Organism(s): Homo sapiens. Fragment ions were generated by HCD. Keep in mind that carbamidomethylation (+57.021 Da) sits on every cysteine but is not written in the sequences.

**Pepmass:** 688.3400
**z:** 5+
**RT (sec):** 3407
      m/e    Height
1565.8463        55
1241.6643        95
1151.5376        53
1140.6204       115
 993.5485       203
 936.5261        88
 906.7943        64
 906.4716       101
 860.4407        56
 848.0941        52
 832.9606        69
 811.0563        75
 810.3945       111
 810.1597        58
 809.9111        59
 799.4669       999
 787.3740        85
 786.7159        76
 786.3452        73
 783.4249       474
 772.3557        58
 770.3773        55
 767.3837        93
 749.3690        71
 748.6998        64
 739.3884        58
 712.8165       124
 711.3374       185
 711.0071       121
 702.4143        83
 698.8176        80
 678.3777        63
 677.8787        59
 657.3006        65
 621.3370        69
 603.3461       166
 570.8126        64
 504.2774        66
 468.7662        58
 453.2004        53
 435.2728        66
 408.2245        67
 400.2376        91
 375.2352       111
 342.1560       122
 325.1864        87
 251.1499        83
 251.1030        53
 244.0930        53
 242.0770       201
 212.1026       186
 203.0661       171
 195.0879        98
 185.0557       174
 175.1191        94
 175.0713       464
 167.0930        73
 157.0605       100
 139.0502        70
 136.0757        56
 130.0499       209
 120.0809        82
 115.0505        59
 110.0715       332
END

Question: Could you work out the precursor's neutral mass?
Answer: The neutral mass is 3436.664 Da, from (m/z − 1.00728) × 5.

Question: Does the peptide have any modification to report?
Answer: The answer is no.

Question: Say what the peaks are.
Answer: 799.4669 y7 | 783.4249 y14²⁺ | 175.0713 a2 | 110.0715 H immonium | 993.5485 y9 | 242.0770 b3-H2O | 212.1026 int PN | 185.0557 b2-H2O | 203.0661 b2 | 603.3461 y5 | 342.1560 int GHF | 1140.6204 y10 | 375.2352 y3 | 195.0879 int GH | 1241.6643 y11 | 175.1191 y1 | 400.2376 y7²⁺ | 936.5261 y8 | 325.1864 int PNI | 251.1499 int LH | 702.4143 y6 | 120.0809 F immonium | 167.0930 int GH-CO | 832.9606 y15²⁺ | 621.3370 y11²⁺ | 504.2774 y4 | 657.3006 b18³⁺ | 570.8126 y10²⁺ | 678.3777 y12²⁺ M+1 | 677.8787 y12²⁺ | 468.7662 y8²⁺ | 860.4407 y23³⁺ | 136.0757 Y immonium | 1565.8463 y14 | 244.0930 int GAD

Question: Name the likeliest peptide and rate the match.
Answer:
* DSGADYLHLDVMDGHFVPNITFGHPVVESLR, 99%

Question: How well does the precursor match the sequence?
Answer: We calculate m/z 688.3375, so the error is +3.7 ppm.